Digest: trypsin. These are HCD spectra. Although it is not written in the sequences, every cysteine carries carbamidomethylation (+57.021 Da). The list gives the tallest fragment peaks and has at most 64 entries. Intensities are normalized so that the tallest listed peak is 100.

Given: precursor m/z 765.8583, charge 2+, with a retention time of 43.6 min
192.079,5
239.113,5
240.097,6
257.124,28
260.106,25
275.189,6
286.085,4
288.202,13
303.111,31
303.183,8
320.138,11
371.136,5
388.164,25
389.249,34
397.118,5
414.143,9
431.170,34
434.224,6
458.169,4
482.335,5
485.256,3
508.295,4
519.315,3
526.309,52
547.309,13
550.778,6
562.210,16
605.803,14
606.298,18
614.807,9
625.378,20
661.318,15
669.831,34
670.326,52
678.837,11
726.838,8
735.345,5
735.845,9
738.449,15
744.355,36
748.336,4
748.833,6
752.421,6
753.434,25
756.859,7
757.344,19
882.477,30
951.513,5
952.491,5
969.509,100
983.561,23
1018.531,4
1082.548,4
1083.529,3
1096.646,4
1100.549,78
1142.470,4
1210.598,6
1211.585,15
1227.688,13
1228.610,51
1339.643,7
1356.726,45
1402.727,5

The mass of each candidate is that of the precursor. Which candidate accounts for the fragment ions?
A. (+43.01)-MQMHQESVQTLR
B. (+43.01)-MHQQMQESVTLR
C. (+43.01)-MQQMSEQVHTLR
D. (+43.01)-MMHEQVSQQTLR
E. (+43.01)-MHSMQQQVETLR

Answer: C
Number of matched b and y ions: 8 for A, 4 for B, 17 for C, 4 for D and 4 for E.

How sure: 0.99
Annotation: {"y8": 969.509, "y9": 1100.549, "y4": 526.309, "y11-NH3^2": 670.326, "y10": 1228.610, "y11-H2O^2": 669.831, "b3": 431.170, "y3": 389.249, "b2": 303.111, "y7": 882.477, "int QQ": 257.124, "y6": 753.434, "int QM": 260.106, "int QQM": 388.164, "y5": 625.378, "p-NH3^2": 757.344, "y10-NH3^2": 606.298, "b4": 562.210, "y10-NH3": 1211.585, "y10-H2O^2": 605.803, "y2": 288.202, "y11^2": 678.837, "y10^2": 614.807, "b3-NH3": 414.143, "y11-NH3": 1339.643, "p-H2O^2": 756.859, "y10-H2O": 1210.598, "y9^2": 550.778, "int HT": 239.113, "y8-NH3": 952.491, "b2-NH3": 286.085, "b9": 1142.470, "y4-H2O": 508.295, "y9-H2O": 1082.548, "y9-NH3": 1083.529, "y8^2": 485.256}